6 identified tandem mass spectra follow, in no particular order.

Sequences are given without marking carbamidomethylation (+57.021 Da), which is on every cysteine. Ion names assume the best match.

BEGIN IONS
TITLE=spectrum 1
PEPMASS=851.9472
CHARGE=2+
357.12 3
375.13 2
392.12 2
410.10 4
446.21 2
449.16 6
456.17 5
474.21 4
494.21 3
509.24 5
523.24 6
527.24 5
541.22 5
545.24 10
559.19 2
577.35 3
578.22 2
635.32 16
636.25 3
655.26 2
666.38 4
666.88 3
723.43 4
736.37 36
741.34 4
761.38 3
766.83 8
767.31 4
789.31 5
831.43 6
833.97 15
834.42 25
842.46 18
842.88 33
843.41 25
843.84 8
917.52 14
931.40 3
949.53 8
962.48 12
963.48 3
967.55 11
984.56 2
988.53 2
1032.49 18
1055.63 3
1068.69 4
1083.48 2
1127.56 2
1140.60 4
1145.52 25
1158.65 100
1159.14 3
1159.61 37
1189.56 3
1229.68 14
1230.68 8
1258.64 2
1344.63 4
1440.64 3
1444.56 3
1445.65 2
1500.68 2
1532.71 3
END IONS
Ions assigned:
* 1158.65 = y12
* 736.37 = y8
* 842.88 = p-H2O++
* 635.32 = y7
* 1229.68 = y13
* 962.48 = y10
* 967.55 = b10
* 545.24 = b6
* 949.53 = b10-H2O
* 1230.68 = y13 iso1
* 831.43 = y9-H2O
* 449.16 = y5
* 527.24 = b6-H2O
* 456.17 = b5-H2O
* 1140.60 = y12-H2O
* 474.21 = b5
* 741.34 = b8
* 1068.69 = b11
* 1344.63 = y14
* 963.48 = y10 iso1
* 636.25 = y7 iso1
* 1532.71 = y16
* 446.21 = a5
Candidate peptides:
1) VASTDAPVLITGESGTGK: 0.99
Bond coverage: 8 of 17
Residues the ladder does not order: V1-A2, S3-T4, P7-V8, G12-E13, S14-K18

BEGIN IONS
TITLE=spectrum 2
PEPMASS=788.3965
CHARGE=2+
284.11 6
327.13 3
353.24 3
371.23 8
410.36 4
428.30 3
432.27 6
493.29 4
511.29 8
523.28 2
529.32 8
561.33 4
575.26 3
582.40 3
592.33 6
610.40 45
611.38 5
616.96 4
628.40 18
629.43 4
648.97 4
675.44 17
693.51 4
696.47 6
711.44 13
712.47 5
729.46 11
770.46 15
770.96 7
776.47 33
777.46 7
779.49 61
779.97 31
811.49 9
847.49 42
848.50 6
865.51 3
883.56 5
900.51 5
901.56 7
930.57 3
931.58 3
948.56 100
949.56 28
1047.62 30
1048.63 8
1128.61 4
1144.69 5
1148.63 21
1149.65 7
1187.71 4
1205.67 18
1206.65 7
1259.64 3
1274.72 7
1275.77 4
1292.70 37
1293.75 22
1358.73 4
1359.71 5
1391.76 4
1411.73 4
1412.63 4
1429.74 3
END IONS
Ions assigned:
* 948.56 = y9
* 779.49 = p-H2O++
* 610.40 = b7-H2O
* 847.49 = y8
* 1292.70 = y13
* 776.47 = y7
* 1047.62 = y10
* 949.56 = y9 iso1
* 1293.75 = y13 iso1
* 1148.63 = y11
* 628.40 = b7
* 1205.67 = y12
* 675.44 = y6
* 711.44 = b8-H2O
* 729.46 = b8
* 511.29 = b6-H2O
* 371.23 = b4
* 529.32 = b6
* 1048.63 = y10 iso1
* 1206.65 = y12 iso1
* 1274.72 = y13-H2O
* 901.56 = b10
* 777.46 = y7 iso1
* 1149.65 = y11 iso1
* 432.27 = y4
* 848.50 = y8 iso1
* 284.11 = b3
* 696.47 = y14++
* 712.47 = b8-H2O iso1
* 883.56 = b10-H2O
* 1144.69 = b12
* 1391.76 = y14
* 1358.73 = b14
* 1187.71 = y12-H2O
* 629.43 = b7 iso1
* 410.36 = b5-H2O
* 1412.63 = b15-NH3
* 1411.73 = b15-H2O
* 561.33 = y5
* 1259.64 = b13
* 353.24 = b4-H2O
* 931.58 = y9-NH3
* 930.57 = y9-H2O
* 1429.74 = b15
* 428.30 = b5
Candidate peptides:
1) SPVSGTVTATNEDVAK: 0.99
Bond coverage: 14 of 15
Residues the ladder does not order: S1-P2

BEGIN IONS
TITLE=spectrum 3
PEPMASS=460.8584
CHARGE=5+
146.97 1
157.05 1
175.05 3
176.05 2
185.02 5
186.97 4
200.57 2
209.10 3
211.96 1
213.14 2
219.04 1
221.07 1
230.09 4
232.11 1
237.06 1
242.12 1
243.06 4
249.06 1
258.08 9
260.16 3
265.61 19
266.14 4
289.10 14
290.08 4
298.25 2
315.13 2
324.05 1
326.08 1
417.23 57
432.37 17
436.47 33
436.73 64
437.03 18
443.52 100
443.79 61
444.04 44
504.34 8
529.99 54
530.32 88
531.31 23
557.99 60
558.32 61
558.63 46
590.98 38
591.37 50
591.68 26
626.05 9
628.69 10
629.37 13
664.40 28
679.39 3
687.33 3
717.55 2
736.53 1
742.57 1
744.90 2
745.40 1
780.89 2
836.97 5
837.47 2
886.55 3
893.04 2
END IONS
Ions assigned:
* 530.32 = y4
* 558.32 = b15+++
* 417.23 = y3
* 591.37 = b16+++
* 531.31 = y4 iso1
* 265.61 = y4++
* 289.10 = y2
* 629.37 = y5
* 628.69 = b17+++
* 626.05 = y16+++
* 185.02 = b2
* 175.05 = y1
* 209.10 = y3++
* 298.25 = b3
Candidate peptides:
1) LALQAVDHSHKFPNIVIQNR: 0.90
Bond coverage: 8 of 19
Residues the ladder does not order: L1-A2, A5-I15

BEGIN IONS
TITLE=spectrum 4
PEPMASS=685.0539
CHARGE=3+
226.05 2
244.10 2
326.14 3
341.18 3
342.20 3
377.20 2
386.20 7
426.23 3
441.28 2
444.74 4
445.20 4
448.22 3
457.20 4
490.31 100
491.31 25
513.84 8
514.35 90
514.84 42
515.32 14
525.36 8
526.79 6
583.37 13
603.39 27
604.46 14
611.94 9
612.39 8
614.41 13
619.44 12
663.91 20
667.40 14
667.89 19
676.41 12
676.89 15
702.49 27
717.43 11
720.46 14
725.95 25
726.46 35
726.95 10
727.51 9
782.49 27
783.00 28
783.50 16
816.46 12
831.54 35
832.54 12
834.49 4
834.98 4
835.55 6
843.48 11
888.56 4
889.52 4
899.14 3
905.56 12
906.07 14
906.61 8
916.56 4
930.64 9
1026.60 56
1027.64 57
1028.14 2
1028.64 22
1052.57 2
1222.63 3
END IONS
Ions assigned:
* 490.31 = y4
* 1027.64 = y9
* 1026.60 = b10
* 831.54 = y7
* 782.49 = b15++
* 603.39 = y5
* 702.49 = y6
* 491.31 = y4 iso1
* 725.95 = b14++
* 667.40 = b13-H2O++
* 604.46 = y5 iso1
* 619.44 = y11++
* 676.41 = b13++
* 905.56 = y17++
* 832.54 = y7 iso1
* 816.46 = b8
* 611.94 = b12++
* 930.64 = y8
* 525.36 = b5
* 513.84 = b10++
* 457.20 = b9++
* 341.18 = b3
* 1222.63 = b12
* 244.10 = b2
Candidate peptides:
1) DKPALGSFPLPVEVIPFAR: 0.99
Bond coverage: 11 of 18
Residues the ladder does not order: D1-K2, A4-L5, G6-F8, P16-R19

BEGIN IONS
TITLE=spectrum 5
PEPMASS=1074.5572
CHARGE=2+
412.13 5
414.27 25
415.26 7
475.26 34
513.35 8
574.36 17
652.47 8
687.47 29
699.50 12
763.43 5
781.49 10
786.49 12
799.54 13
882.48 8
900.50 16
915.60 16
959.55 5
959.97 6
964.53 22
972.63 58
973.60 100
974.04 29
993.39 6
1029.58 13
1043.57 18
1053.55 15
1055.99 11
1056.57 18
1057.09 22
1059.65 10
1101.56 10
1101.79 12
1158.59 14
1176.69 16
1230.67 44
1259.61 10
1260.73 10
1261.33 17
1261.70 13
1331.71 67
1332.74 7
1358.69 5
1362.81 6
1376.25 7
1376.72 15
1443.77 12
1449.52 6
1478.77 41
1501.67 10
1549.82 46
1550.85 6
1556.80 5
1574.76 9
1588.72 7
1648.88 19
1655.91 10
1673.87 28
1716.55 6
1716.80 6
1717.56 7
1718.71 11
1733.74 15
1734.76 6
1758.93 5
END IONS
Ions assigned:
* 973.60 = y19++
* 1331.71 = y13
* 972.63 = y10
* 1549.82 = y15
* 1230.67 = y12
* 1478.77 = y14
* 475.26 = y5
* 687.47 = y7
* 1673.87 = b16
* 964.53 = y19-H2O++
* 1648.88 = y16
* 574.36 = y6
* 900.50 = b9-H2O
* 1176.69 = b11
* 915.60 = y9
* 1158.59 = b11-H2O
* 1029.58 = b10-H2O
* 799.54 = b8-H2O
* 1443.77 = b14-H2O
* 786.49 = y8
* 1101.79 = y11
* 1655.91 = b16-H2O
* 1574.76 = b15
* 652.47 = b7-H2O
* 1332.74 = y13 iso1
* 1550.85 = y15 iso1
* 1362.81 = b13
* 1556.80 = b15-H2O
Candidate peptides:
1) TTPSIVAFTEEGEVLVGEAAK: 0.99
Bond coverage: 13 of 20
Residues the ladder does not order: P3-I5, G17-K21

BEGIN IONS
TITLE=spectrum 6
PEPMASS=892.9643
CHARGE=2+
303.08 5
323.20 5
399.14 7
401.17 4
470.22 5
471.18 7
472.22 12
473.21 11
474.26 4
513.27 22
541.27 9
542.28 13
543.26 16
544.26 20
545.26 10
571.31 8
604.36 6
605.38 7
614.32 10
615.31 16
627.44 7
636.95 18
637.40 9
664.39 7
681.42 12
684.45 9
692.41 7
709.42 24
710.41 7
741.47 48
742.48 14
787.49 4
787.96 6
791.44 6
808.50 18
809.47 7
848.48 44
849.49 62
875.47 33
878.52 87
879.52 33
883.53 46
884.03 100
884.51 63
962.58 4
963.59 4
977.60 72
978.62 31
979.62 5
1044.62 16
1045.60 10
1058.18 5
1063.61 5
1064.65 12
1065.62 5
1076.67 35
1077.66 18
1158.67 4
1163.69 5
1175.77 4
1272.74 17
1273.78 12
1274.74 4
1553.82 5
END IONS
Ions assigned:
* 884.03 = p-H2O++
* 878.52 = y9
* 977.60 = y10
* 741.47 = y8
* 1076.67 = y11
* 879.52 = y9 iso1
* 978.62 = y10 iso1
* 709.42 = b7
* 513.27 = b5
* 636.95 = y13++
* 1077.66 = y11 iso1
* 808.50 = b8
* 1272.74 = y13
* 1044.62 = b10
* 742.48 = y8 iso1
* 681.42 = a7
* 1273.78 = y13 iso1
* 1045.60 = b10 iso1
* 684.45 = y7
* 399.14 = b4
* 692.41 = b7-NH3
* 809.47 = b8 iso1
* 627.44 = y6
* 710.41 = b7 iso1
* 791.44 = b8-NH3
* 787.96 = y16++
* 1553.82 = b16
* 1175.77 = y12
Candidate peptides:
1) (-17.03)-QVGMNPVVVHGGGPQIGR: 0.99
Bond coverage: 11 of 17
Residues the ladder does not order: Q1-V2, G3-M4, G13-I16, G17-R18

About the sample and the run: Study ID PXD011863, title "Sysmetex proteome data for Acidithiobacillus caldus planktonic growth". Species of origin: Acidithiobacillus caldus. Part of a biomining project studying planktonic and mineral-attached (biofilm) cells of acidophilic bacteria during chalcopyrite bioleaching, alone or in combinations and inoculation orders. This dataset holds proteomes of planktonic Acidithiobacillus caldus cells. The sample was digested using trypsin. The instrument was LTQ Orbitrap Elite. Fragment m/z values are accurate only to about 0.5.